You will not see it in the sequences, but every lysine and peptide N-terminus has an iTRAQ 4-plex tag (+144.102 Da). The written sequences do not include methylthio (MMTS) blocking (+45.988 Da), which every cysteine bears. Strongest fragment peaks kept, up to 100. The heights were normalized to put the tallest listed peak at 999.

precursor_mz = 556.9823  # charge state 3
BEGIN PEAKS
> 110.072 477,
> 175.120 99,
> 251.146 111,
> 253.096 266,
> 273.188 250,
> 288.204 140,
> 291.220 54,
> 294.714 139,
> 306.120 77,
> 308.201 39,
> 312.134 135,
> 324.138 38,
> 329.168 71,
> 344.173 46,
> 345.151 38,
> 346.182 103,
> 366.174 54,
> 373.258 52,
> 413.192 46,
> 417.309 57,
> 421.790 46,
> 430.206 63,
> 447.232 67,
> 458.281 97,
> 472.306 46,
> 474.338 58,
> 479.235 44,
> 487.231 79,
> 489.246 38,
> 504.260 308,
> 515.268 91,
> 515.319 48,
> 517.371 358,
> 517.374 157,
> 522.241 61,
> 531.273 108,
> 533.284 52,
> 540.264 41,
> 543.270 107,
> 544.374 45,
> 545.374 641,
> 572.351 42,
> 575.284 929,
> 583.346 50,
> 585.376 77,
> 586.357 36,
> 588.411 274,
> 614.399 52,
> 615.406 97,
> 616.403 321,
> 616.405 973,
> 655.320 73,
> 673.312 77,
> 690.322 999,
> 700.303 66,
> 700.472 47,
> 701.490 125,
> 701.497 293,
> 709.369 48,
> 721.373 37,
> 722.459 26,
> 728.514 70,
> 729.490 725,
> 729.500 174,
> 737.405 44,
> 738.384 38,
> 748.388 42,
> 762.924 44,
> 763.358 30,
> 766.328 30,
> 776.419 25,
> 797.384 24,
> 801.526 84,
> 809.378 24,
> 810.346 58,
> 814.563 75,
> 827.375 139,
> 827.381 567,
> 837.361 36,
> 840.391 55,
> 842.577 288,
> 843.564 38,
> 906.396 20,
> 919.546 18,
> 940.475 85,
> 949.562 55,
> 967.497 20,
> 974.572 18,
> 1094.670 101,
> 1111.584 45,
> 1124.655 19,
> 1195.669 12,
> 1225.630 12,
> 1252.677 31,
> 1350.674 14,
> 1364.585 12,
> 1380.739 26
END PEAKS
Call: KGAALLHDAGTGNR [0.99]
Formula: C65[13C]6H121N23[15N]2O21 | Matched intensity: 57% | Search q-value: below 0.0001 | Protein: Phosphoketolase (DN052_07850, A0A2W1K3I8) | Protein's organism: Acidithiobacillus ferrooxidans | Observed mass: 1667.925 Da | Residues whose order the peaks leave open: G12-N13
Peak identities: {"imm(H)": 110.07, "y1": 175.12, "internal HD": 253.10, "b3++": 273.19, "y3": 346.18, "b1": 417.31, "b6++": 421.79, "y4-NH3": 430.21, "y4": 447.23, "b2": 474.34, "y5-NH3": 487.23, "y5": 504.26, "a3": 517.37, "b3": 545.37, "y6": 575.28, "b9++": 583.35, "a4": 588.41, "b4": 616.40, "y7": 690.32, "a5": 701.50, "b5": 729.49, "y8-H2O": 809.38, "y8-NH3": 810.35, "y8": 827.38, "b6": 842.58, "y9": 940.48, "b8": 1094.67}

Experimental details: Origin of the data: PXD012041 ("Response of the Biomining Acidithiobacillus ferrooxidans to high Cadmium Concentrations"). This sample is of Acidithiobacillus ferrooxidans ATCC 53993 origin. Conditions of this sample: strain: ATCC 53993; material: cells; itraq mix: control (114), adapted to 100 mM CdSO4 (115), 60 min shock in 75 mM CdSO4 (116). Digestion enzyme: trypsin. Acquisition was done on TripleTOF 5600.